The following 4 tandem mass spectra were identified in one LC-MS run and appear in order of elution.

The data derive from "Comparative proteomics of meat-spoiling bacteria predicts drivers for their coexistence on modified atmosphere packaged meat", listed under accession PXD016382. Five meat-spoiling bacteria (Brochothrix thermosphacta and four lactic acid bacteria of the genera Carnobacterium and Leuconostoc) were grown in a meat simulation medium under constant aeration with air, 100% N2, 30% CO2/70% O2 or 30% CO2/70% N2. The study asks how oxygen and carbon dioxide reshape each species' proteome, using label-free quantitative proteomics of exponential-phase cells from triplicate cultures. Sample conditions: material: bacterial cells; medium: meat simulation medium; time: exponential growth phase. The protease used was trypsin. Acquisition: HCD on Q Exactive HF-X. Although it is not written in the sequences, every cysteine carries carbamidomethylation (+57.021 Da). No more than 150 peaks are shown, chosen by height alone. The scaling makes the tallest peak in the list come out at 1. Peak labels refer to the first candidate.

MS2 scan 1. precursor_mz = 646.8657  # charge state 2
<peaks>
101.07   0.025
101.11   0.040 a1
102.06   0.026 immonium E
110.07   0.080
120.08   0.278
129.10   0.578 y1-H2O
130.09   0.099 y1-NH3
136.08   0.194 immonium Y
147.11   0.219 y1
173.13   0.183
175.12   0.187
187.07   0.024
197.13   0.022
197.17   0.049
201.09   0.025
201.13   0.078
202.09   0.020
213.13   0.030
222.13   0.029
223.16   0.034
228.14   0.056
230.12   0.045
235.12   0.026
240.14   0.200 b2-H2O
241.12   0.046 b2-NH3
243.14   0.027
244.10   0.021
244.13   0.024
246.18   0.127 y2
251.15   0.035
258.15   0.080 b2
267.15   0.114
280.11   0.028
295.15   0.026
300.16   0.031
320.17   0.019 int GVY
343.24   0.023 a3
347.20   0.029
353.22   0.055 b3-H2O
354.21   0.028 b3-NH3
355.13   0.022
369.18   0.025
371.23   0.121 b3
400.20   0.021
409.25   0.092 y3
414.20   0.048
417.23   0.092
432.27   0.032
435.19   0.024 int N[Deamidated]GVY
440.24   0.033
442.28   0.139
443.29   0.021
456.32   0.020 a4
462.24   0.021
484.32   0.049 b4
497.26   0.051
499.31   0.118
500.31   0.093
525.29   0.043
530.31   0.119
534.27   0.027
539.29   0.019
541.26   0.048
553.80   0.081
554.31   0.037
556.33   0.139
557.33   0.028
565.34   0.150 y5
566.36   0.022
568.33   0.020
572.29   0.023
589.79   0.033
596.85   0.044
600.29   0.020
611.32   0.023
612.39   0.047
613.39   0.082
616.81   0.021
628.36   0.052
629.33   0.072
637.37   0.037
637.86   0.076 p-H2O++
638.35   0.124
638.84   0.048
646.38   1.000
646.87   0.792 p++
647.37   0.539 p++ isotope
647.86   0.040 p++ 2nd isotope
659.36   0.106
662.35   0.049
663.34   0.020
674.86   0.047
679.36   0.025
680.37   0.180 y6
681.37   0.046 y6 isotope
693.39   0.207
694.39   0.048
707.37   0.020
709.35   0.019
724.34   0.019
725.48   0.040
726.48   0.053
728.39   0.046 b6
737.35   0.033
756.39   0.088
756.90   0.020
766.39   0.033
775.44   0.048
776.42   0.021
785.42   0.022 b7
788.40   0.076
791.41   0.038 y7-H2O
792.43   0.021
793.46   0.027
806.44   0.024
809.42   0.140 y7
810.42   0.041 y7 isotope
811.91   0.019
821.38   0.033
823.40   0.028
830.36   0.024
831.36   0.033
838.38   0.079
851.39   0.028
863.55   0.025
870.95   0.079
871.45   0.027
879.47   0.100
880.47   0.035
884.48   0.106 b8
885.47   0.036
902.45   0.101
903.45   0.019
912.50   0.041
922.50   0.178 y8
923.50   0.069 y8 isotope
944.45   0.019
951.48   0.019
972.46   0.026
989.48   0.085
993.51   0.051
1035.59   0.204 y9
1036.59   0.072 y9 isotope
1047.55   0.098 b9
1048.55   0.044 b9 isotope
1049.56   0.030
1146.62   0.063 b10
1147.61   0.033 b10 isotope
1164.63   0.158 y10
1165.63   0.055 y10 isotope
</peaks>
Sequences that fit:
1) KEILEN[Deamidated]GVYVK - 0.99

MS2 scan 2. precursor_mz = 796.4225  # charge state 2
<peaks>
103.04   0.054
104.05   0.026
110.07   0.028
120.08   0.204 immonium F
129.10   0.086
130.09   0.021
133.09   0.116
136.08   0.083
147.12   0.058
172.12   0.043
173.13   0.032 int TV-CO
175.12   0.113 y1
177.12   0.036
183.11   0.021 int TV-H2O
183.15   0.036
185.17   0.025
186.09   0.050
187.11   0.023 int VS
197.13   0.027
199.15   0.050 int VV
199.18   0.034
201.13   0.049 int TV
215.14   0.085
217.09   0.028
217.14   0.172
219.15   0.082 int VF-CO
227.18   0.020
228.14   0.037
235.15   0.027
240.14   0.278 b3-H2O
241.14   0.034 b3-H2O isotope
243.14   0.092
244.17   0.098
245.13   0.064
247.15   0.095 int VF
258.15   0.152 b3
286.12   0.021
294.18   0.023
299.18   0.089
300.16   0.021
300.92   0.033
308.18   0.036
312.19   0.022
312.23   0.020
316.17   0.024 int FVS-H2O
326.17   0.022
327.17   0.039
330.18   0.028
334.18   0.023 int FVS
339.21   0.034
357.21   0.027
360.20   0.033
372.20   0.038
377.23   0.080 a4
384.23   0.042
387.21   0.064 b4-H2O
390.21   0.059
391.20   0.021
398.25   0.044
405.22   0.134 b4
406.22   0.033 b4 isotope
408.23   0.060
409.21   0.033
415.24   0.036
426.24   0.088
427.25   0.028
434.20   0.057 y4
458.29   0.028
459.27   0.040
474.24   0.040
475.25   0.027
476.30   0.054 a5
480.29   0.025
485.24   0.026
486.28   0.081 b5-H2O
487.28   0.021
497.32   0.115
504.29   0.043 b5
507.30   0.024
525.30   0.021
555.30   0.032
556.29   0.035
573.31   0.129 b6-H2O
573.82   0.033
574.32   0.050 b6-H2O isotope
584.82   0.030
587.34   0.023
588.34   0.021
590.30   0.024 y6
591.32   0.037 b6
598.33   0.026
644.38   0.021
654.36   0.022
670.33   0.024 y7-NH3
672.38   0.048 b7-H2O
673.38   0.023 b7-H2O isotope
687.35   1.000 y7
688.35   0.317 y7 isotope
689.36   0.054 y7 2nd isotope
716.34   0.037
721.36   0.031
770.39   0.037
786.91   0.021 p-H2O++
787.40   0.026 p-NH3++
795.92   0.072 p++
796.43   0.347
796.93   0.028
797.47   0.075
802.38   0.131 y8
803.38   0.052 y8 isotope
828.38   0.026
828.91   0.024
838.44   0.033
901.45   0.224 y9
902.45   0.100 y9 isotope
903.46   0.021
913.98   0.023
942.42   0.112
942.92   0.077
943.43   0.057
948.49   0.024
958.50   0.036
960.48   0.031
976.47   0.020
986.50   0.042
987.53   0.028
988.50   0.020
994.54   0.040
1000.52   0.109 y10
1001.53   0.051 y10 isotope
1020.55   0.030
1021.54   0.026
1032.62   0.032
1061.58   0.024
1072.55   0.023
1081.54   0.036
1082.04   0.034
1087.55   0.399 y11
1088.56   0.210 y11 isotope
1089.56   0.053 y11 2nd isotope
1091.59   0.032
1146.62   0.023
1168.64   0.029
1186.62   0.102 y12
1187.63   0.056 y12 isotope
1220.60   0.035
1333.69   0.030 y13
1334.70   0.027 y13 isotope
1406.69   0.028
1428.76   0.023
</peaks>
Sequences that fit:
1) GTVFVSVVDPGVGSDR via the M+1 peak - 0.99

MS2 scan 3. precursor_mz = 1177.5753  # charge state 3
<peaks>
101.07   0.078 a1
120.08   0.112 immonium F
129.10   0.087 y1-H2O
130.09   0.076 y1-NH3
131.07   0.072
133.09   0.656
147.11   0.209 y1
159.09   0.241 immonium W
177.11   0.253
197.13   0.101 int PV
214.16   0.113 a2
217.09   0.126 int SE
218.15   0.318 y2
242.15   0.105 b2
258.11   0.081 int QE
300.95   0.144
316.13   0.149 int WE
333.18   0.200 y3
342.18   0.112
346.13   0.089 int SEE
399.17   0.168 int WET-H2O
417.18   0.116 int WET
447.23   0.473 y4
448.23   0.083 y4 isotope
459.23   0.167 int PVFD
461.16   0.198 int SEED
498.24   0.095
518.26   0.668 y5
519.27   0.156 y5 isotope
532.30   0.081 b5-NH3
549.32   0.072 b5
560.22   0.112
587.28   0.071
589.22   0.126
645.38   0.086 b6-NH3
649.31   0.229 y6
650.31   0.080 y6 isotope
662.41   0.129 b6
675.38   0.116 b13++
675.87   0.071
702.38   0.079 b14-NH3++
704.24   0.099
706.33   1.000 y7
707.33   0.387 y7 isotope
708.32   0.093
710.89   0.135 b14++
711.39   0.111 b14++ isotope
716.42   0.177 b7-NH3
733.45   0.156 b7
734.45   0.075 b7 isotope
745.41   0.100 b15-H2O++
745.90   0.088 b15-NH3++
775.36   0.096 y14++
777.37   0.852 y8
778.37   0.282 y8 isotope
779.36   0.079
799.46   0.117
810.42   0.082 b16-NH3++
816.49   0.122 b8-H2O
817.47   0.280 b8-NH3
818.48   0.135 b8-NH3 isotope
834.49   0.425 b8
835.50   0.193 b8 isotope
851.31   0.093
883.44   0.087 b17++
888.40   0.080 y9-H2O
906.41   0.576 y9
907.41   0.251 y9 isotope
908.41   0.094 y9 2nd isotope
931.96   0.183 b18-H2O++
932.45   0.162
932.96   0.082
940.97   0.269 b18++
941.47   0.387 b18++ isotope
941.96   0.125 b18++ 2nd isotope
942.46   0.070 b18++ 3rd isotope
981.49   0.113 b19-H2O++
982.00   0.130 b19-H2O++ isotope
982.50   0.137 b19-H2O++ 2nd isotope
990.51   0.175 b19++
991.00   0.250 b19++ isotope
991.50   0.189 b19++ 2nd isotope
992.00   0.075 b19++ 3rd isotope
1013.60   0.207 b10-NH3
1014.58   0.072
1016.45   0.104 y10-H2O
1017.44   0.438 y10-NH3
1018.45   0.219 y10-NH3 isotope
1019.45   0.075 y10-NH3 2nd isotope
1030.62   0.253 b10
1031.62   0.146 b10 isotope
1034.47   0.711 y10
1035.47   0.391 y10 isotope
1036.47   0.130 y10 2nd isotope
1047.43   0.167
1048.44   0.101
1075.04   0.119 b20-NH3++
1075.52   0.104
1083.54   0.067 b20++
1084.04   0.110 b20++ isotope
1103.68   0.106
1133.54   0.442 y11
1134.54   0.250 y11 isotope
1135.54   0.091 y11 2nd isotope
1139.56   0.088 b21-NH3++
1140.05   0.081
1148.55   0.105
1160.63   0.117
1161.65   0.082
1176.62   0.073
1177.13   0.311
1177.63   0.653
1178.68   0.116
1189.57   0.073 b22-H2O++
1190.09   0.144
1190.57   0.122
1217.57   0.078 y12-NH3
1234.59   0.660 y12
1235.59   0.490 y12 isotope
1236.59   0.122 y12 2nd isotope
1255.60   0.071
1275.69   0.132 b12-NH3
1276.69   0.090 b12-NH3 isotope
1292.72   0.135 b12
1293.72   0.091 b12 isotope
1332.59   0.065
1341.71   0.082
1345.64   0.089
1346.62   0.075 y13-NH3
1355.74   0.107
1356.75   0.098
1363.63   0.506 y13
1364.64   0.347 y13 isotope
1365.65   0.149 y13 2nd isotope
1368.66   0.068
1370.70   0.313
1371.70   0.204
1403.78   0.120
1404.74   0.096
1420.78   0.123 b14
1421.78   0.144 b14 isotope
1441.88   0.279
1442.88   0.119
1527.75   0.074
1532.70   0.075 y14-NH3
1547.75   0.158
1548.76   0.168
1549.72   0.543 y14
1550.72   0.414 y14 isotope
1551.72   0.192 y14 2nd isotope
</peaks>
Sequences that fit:
1) QLGIHIATPVFDGASEEDVWETVQEAGMANDAK via the M+2 peak - 0.99

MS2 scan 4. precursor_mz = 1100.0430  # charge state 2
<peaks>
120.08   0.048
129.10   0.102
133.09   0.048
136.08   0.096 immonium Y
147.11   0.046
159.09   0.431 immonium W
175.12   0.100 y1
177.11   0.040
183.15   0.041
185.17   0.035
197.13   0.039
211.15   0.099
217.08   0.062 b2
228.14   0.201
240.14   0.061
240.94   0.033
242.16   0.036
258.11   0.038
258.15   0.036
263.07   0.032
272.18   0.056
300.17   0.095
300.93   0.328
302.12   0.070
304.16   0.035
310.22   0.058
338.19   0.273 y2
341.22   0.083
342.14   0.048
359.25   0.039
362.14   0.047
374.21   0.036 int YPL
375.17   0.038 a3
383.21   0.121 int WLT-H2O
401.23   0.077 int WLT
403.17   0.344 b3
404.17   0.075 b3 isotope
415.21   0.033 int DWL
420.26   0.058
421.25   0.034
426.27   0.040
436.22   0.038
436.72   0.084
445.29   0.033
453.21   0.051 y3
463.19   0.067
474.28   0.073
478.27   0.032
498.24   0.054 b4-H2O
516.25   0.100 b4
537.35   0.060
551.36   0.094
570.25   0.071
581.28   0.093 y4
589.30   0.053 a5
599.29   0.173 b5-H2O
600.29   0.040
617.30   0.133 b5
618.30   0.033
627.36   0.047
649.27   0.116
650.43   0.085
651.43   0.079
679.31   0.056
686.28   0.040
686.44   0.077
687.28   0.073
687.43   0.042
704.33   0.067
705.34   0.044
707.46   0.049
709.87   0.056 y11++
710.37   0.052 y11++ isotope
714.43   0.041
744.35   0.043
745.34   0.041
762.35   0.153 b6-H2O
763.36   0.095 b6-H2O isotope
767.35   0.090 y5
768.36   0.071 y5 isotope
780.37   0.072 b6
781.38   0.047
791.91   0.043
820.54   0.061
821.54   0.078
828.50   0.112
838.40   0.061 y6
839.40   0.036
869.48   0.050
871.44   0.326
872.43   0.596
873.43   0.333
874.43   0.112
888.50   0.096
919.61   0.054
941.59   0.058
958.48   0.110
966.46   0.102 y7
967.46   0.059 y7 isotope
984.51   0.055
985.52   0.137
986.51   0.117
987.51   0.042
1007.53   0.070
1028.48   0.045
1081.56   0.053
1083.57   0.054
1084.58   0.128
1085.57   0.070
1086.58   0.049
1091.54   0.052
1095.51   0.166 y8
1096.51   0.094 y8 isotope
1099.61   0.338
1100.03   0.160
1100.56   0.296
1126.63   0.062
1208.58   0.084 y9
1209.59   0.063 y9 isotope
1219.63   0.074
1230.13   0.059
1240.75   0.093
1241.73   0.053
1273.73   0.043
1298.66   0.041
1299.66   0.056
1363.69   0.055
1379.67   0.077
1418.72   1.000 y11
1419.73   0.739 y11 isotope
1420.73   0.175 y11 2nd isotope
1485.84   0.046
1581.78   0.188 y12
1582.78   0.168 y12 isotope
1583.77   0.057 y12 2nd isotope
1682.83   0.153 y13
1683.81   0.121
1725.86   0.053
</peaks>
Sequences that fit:
1) TDWLTYPLLEQAWQDYR via the M+1 peak - 0.99